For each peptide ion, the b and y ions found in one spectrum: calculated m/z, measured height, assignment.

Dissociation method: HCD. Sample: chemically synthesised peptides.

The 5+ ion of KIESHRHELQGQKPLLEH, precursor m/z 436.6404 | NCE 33
	156.08 / 100 "y1+"
	242.19 / 1 "b2+"
	285.12 / 27 "y2+"
	296.83 / 1 "b7+++"
	298.16 / 1 "b5++"
	304.67 / 42 "y5++"
	339.85 / 7 "b8+++"
	368.72 / 5 "y6++"
	371.23 / 2 "b3+"
	376.21 / 1 "b6++"
	377.54 / 6 "b9+++"
	398.20 / 30 "y3+"
	420.23 / 2 "b10+++"
	439.23 / 5 "b11+++"
	444.74 / 12 "b7++"
	461.26 / 10 "y8++"
	509.26 / 24 "b8++"
	511.29 / 22 "y4+"
	525.29 / 4 "y9++"
	528.96 / 1 "y13+++"
	565.81 / 17 "b9++"
	574.64 / 2 "y14+++"
	581.83 / 1 "y10++"
	594.66 / 1 "b15+++"
	595.32 / 3 "b5+"
	603.66 / 6 "y15+++"
	608.34 / 47 "y5+"
	629.84 / 3 "b10++"
	646.67 / 4 "y16+++"
	658.35 / 13 "b11++"
	722.38 / 5 "b12++"
	736.44 / 4 "y6+"
	751.42 / 1 "b6+"
	921.52 / 1 "y8+"
	1315.69 / 1 "b11+"

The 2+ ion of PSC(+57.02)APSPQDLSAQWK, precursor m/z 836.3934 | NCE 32
	147.11 / 5 "y1+"
	185.09 / 14 "b2+"
	333.19 / 19 "y2+"
	345.12 / 41 "b3+"
	416.16 / 47 "b4+"
	461.25 / 5 "y3+"
	513.21 / 5 "b5+"
	532.29 / 9 "y4+"
	536.77 / 20 "y9++"
	580.29 / 1 "y10++"
	600.24 / 11 "b6+"
	619.32 / 18 "y5+"
	628.82 / 14 "y11++"
	664.34 / 5 "y12++"
	732.40 / 15 "y6+"
	744.35 / 1 "y13++"
	787.87 / 1 "y14++"
	825.36 / 3 "b8+"
	847.43 / 10 "y7+"
	940.38 / 6 "b9+"
	975.49 / 3 "y8+"
	1053.47 / 3 "b10+"
	1072.54 / 44 "y9+"
	1140.50 / 2 "b11+"
	1159.57 / 13 "y10+"
	1211.54 / 2 "b12+"
	1256.63 / 100 "y11+"
	1327.66 / 14 "y12+"
	1339.59 / 4 "b13+"
	1487.69 / 3 "y13+"
	1574.73 / 2 "y14+"

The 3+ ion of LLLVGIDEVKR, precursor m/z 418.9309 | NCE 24
	175.12 / 5 "y1+"
	201.64 / 1 "y3++"
	227.18 / 49 "b2+"
	266.17 / 1 "y4++"
	303.21 / 2 "y2+"
	323.68 / 4 "y5++"
	340.26 / 6 "b3+"
	380.22 / 6 "y6++"
	402.28 / 4 "y3+"
	408.73 / 67 "y7++"
	439.33 / 1 "b4+"
	458.27 / 72 "y8++"
	496.35 / 1 "b5+"
	514.81 / 100 "y9++"
	531.32 / 7 "y4+"
	571.35 / 23 "y10++"
	646.35 / 27 "y5+"
	759.44 / 5 "y6+"
	816.46 / 66 "y7+"
	915.53 / 10 "y8+"
	1028.61 / 1 "y9+"

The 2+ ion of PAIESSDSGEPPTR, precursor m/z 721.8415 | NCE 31
	169.10 / 98 "b2+"
	175.12 / 4 "y1+"
	282.18 / 35 "b3+"
	373.22 / 5 "y3+"
	411.22 / 31 "b4+"
	470.27 / 100 "y4+"
	498.26 / 8 "b5+"
	585.29 / 2 "b6+"
	599.31 / 3 "y5+"
	637.80 / 3 "y12++"
	656.34 / 13 "y6+"
	700.31 / 8 "b7+"
	743.37 / 33 "y7+"
	787.35 / 3 "b8+"
	844.37 / 1 "b9+"
	858.40 / 21 "y8+"
	945.43 / 37 "y9+"
	973.41 / 16 "b10+"
	1032.46 / 76 "y10+"
	1161.50 / 68 "y11+"
	1274.59 / 32 "y12+"
	1345.62 / 14 "y13+"

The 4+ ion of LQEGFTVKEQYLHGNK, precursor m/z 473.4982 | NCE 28
	147.11 / 38 "y1+"
	228.12 / 17 "y4++"
	242.15 / 65 "b2+"
	261.16 / 15 "y2+"
	284.66 / 8 "y5++"
	318.18 / 49 "y3+"
	372.86 / 7 "y9+++"
	405.89 / 12 "y10+++"
	439.57 / 17 "y11+++"
	452.25 / 7 "b8++"
	455.24 / 91 "y4+"
	488.59 / 18 "y12+++"
	507.60 / 34 "y13+++"
	550.61 / 15 "y14+++"
	558.79 / 91 "y9++"
	568.32 / 32 "y5+"
	582.29 / 22 "b15+++"
	593.30 / 7 "y15+++"
	608.33 / 50 "y10++"
	658.85 / 100 "y11++"
	731.38 / 22 "y6+"
	732.39 / 31 "y12++"
	760.90 / 54 "y13++"
	825.42 / 10 "y14++"
	859.44 / 12 "y7+"

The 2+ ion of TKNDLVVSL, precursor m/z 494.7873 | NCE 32
	132.10 / 60 "y1+"
	219.13 / 100 "y2+"
	230.15 / 13 "b2+"
	318.20 / 4 "y3+"
	336.19 / 1 "b6++"
	459.22 / 12 "b4+"
	572.30 / 20 "b5+"
	671.37 / 42 "b6+"
	759.42 / 2 "y7+"
	770.44 / 12 "b7+"

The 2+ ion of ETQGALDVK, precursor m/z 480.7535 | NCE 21
	147.11 / 17 "y1+"
	231.10 / 13 "b2+"
	246.18 / 29 "y2+"
	359.16 / 3 "b3+"
	361.21 / 31 "y3+"
	365.71 / 35 "y7++"
	416.18 / 1 "b4+"
	416.23 / 10 "y8++"
	474.29 / 56 "y4+"
	487.21 / 1 "b5+"
	545.33 / 17 "y5+"
	600.30 / 1 "b6+"
	602.35 / 100 "y6+"
	715.33 / 3 "b7+"
	730.41 / 25 "y7+"
	814.39 / 1 "b8+"
	831.46 / 1 "y8+"

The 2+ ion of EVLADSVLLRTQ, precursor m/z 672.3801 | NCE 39
	147.08 / 9 "y1+"
	229.12 / 100 "b2+"
	248.12 / 17 "y2+"
	342.20 / 18 "b3+"
	404.23 / 41 "y3+"
	413.24 / 3 "b4+"
	517.31 / 41 "y4+"
	599.35 / 3 "b11++"
	615.30 / 1 "b6+"
	630.39 / 78 "y5+"
	729.46 / 33 "y6+"
	816.49 / 96 "y7+"
	931.52 / 85 "y8+"
	1002.56 / 78 "y9+"
	1096.64 / 2 "b10+"
	1115.64 / 45 "y10+"

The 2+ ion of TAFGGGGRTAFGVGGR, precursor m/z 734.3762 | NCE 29
	173.09 / 71 "b2+"
	175.12 / 100 "y1+"
	289.16 / 59 "y3+"
	445.25 / 66 "y5+"
	574.80 / 34 "y13++"
	592.32 / 32 "y6+"
	648.33 / 46 "y14++"
	663.36 / 42 "y7+"
	683.85 / 43 "y15++"
	704.35 / 59 "b8+"
	764.40 / 77 "y8+"
	1023.50 / 29 "b11+"
	1080.52 / 33 "b12+"
	1179.59 / 54 "b13+"
	1293.63 / 55 "b15+"

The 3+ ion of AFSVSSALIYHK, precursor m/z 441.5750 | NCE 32
	147.11 / 15 "y1+"
	219.11 / 44 "b2+"
	224.12 / 1 "y3++"
	280.66 / 5 "y4++"
	284.17 / 89 "y2+"
	306.14 / 8 "b3+"
	337.21 / 5 "y5++"
	372.72 / 8 "y6++"
	405.21 / 2 "b4+"
	416.24 / 10 "y7++"
	447.24 / 90 "y3+"
	459.76 / 26 "y8++"
	492.25 / 1 "b5+"
	509.29 / 6 "y9++"
	552.81 / 7 "y10++"
	560.32 / 55 "y4+"
	579.28 / 1 "b6+"
	626.34 / 1 "y11++"
	673.40 / 38 "y5+"
	744.44 / 29 "y6+"
	831.47 / 31 "y7+"
	918.50 / 100 "y8+"
	1017.57 / 4 "y9+"
	1104.60 / 2 "y10+"

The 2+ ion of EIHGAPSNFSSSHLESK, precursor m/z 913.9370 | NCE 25
	234.14 / 6 "y2+"
	363.19 / 14 "y3+"
	380.19 / 45 "b3+"
	437.21 / 19 "b4+"
	476.27 / 11 "y4+"
	508.25 / 85 "b5+"
	613.33 / 6 "y5+"
	676.30 / 6 "b13++"
	700.36 / 5 "y6+"
	724.34 / 6 "y14++"
	732.85 / 5 "b14++"
	787.39 / 3 "y7+"
	792.87 / 94 "y15++"
	797.37 / 21 "b15++"
	806.38 / 2 "b8+"
	840.88 / 8 "b16++"
	849.42 / 9 "y16++"
	874.43 / 8 "y8+"
	953.45 / 4 "b9+"
	1021.49 / 5 "y9+"
	1040.48 / 3 "b10+"
	1127.51 / 2 "b11+"
	1135.54 / 2 "y10+"
	1214.54 / 5 "b12+"
	1222.57 / 4 "y11+"
	1319.62 / 100 "y12+"
	1351.60 / 4 "b13+"
	1390.66 / 12 "y13+"
	1447.68 / 34 "y14+"
	1464.69 / 5 "b14+"
	1584.74 / 2 "y15+"
	1593.73 / 3 "b15+"

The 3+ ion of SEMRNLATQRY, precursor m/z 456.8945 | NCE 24
	182.08 / 12 "y1+"
	217.08 / 20 "b2+"
	284.15 / 9 "y4++"
	309.64 / 3 "b5++"
	319.67 / 2 "y5++"
	338.18 / 2 "y2+"
	366.18 / 21 "b6++"
	376.21 / 1 "y6++"
	401.70 / 10 "b7++"
	452.22 / 3 "b8++"
	466.24 / 15 "y3+"
	504.22 / 2 "b4+"
	511.28 / 7 "y8++"
	567.29 / 100 "y4+"
	576.80 / 84 "y9++"
	594.30 / 3 "b10++"
	618.27 / 18 "b5+"
	638.33 / 30 "y5+"
	641.32 / 9 "y10++"
	731.35 / 21 "b6+"
	751.41 / 1 "y6+"
	802.39 / 8 "b7+"